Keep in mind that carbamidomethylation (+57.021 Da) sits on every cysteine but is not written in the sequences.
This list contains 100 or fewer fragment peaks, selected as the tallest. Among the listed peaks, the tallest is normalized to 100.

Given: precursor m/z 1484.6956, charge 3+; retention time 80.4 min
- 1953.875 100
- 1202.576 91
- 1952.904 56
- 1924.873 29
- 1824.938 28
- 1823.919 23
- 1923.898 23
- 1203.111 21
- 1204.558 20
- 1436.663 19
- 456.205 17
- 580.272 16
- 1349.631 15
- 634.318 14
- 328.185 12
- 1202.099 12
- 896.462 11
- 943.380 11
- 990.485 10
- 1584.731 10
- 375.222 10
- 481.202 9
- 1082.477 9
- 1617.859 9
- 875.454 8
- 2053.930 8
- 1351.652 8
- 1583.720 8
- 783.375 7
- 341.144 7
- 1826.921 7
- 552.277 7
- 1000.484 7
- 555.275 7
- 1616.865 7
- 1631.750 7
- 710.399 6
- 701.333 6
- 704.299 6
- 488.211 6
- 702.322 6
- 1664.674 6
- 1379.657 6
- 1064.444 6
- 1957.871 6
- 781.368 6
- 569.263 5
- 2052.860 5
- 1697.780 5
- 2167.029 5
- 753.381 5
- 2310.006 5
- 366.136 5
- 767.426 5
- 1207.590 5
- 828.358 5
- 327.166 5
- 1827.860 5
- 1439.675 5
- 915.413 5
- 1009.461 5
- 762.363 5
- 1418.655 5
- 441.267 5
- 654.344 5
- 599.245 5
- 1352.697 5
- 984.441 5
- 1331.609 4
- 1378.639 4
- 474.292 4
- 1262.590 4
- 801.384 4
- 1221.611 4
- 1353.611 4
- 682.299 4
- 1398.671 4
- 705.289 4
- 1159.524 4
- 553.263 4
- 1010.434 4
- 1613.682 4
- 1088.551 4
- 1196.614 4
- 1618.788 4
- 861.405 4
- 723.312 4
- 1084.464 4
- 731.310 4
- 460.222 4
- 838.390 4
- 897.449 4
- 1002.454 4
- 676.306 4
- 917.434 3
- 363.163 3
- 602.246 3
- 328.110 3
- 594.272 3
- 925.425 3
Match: VVELPTEEPEVGSTCLASGWGSIEPENFSFPDDLQCVDLK isolated at M+1 (85%); or anything else (15%)
Molecular formula: C195H296N46O69S2
Monoisotopic mass: 4450.0509 Da
From protein: Kallikrein-1 (KLK1, P06870)
Species: Homo sapiens
Fragment assignments: internal-PDD (328.11), b3 (328.19), internal-PEN (341.14), y3 (375.22), b4 (441.27), y4 (474.29), internal-PENF (488.21), y9^2+ (553.26), y5 (634.32), y6 (762.36), y13-H2O^2+ (783.38), y7 (875.45), b8 (897.45), y8 (990.49), y10 (1202.58), y11-H2O (1331.61), y11 (1349.63), y12-H2O (1418.66), y12 (1436.66), y13 (1583.72), y13 13C (1584.73), y14 (1697.78), y16 (1923.90), y37-NH3^2+ (2053.93), y20 (2310.01)

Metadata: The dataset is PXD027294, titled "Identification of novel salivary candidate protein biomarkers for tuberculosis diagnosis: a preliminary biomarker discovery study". The biological material was derived from Homo sapiens. Saliva from people presenting with symptoms suggestive of tuberculosis was profiled by label-free shotgun proteomics to find candidate diagnostic protein biomarkers. Eleven confirmed TB cases were age-matched with eleven patients with other respiratory diseases, and pooled TB and non-TB samples were also run. Sample details: material: saliva. The enzyme used for digestion was trypsin. Instrument = Q Exactive; fragmentation = HCD.